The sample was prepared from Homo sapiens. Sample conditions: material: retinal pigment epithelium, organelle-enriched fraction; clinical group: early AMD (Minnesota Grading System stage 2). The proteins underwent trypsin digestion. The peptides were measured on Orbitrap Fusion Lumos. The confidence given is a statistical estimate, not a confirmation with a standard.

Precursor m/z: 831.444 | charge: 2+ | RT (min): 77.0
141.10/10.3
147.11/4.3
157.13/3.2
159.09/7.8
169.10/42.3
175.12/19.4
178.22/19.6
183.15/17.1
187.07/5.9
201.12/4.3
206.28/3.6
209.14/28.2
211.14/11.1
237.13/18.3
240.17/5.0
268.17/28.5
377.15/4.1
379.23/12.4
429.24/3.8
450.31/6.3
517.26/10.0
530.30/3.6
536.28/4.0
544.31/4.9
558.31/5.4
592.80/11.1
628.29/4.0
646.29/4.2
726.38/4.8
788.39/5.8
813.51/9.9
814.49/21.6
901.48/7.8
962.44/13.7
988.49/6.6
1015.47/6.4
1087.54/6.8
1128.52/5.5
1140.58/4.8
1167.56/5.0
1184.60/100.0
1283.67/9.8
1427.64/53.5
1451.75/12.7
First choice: PLPAVPGELTEATPNR
Confidence in the match: 90%
Monoisotopic mass: 1660.8784 Da | Intensity explained: 44% | Bonds covered: 7 of 15 | Source protein: Alpha-N-acetylglucosaminidase (NAGLU, P54802) | Location: 113-128 | Residues whose order the peaks leave open: P1-L2, P3-A4, G7-E8, T10-N15
Explained peaks: 175.12 [y1] | 183.15 [a2] | 211.14 [b2] | 268.17 [int PAV] | 379.23 [b4] | 592.80 [y11++] | 726.38 [y14++] | 788.39 [y7] | 901.48 [y8] | 1087.54 [y10] | 1167.56 [y11-NH3] | 1184.60 [y11] | 1283.67 [y12] | 1451.75 [y14]